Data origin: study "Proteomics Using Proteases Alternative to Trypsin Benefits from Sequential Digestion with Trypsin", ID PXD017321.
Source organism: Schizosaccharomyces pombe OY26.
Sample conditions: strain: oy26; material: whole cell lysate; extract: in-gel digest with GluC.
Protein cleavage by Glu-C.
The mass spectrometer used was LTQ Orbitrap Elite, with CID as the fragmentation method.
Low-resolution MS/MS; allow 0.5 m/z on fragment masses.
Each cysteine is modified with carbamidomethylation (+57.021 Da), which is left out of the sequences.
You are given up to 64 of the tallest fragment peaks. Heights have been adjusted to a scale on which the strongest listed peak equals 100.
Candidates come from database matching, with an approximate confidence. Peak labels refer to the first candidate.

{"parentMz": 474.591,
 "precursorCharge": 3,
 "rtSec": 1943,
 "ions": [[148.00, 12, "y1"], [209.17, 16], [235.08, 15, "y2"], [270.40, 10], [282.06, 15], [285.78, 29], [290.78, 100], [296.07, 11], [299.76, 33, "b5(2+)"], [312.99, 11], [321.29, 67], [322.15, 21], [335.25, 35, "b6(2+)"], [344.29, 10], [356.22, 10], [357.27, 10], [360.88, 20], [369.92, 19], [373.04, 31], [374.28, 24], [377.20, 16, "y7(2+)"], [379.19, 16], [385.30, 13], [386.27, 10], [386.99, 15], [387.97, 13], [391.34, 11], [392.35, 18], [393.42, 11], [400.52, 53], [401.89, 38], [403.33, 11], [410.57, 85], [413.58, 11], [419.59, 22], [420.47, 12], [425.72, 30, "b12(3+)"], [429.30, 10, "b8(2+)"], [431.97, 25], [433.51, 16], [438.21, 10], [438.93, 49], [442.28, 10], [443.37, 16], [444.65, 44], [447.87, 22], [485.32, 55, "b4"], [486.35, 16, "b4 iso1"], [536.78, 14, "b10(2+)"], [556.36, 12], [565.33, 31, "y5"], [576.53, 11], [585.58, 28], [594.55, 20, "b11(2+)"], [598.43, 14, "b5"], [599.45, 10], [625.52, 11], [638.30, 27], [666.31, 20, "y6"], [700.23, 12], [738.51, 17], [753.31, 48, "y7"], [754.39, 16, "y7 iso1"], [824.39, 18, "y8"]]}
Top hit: RLSKLASTSKDSE
Confidence: 0.99
Mods: none | Molecular formula: C58H104N18O23 | Calculated monoisotopic mass: 1420.7522 Da | Share of listed intensity explained: 28% | Bonds covered: 8 of 12 | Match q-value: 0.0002 | From protein: Damage-control phosphatase SPAC806.04c (SPAC806.04c, Q9UT55) | Species: Schizosaccharomyces pombe | Neutral mass: 1420.751 Da